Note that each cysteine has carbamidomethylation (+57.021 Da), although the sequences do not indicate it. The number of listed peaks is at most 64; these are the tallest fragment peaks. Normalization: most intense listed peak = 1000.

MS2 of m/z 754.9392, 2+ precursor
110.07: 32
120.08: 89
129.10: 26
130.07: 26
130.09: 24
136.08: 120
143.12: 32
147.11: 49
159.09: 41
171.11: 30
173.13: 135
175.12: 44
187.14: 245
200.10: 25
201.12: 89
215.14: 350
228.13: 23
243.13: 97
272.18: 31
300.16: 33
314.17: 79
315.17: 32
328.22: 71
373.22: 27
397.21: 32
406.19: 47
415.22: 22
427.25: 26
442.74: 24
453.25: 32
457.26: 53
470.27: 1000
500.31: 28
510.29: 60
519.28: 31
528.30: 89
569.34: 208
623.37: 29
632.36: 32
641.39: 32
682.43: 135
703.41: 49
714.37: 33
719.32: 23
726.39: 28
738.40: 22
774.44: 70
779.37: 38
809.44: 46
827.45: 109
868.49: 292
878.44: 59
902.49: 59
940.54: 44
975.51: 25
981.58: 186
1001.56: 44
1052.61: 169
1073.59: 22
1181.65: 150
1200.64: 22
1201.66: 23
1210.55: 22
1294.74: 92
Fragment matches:
y1 175.12
y3 373.22
y4 470.27
y5 569.34
y6 682.43
y8 868.49
y9 981.58
y10 1052.61
y11 1181.65
y12 1294.74
b2 215.14
b3 328.22
b4 457.26
b5 528.30
b6 641.39
b8 827.45
b9 940.54
y4-NH3 453.25
b5-H2O 510.29
b6-H2O 623.37
b7-H2O 738.40
b8-H2O 809.44
a2 187.14
a5 500.31
LE internal 243.13
ALD internal 300.16
LEA internal 314.17
LLEA internal 427.25
Possible identities:
- TLLEALDAIVPPTR (confident)
Modified residues: none
Chemical formula: C68H117N17O21
Share of listed intensity explained: 71%
Cleavages seen: 10 of 13
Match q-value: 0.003
Measured neutral mass: 1507.864 Da
Order taken from the database: T1-L2, D7-A8, P12-T13

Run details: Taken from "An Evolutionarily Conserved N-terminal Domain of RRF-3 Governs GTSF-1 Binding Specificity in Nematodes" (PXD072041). The study covers Caenorhabditis briggsae and Pristionchus pacificus. Sample details: material: whole animals (gravid adults); genotype: wild type; treatment: IgG control (rabbit IgG); time: adult; extract: immunoprecipitation. The protease here was trypsin. The fragmentation method was HCD, and the measurements were made on Q Exactive Plus.